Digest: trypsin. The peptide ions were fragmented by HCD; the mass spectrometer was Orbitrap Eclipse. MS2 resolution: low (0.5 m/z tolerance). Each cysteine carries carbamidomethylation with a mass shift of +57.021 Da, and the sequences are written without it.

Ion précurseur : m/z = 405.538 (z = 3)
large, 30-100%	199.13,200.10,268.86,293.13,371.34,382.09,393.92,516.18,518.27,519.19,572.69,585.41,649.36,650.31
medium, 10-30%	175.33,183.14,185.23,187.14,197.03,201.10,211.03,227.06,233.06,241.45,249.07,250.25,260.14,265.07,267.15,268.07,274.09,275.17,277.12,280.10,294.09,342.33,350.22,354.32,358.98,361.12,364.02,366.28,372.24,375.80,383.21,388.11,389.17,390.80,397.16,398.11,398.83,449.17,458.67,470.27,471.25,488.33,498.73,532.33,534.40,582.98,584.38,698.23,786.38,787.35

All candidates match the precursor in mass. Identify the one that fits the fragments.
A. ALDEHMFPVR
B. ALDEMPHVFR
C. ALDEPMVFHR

Choice A, ALDEHMFPVR.

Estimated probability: 0.99
Annotated peaks: b2 at 185.23; y2 at 274.09; y3 at 371.34; y3 iso1 at 372.24; y9(3+) at 382.09; y6(2+) at 393.92; b8(2+) at 471.25; y8(2+) at 516.18; y4 at 518.27; y9(2+) at 572.69; y5 at 649.36; y6 at 786.38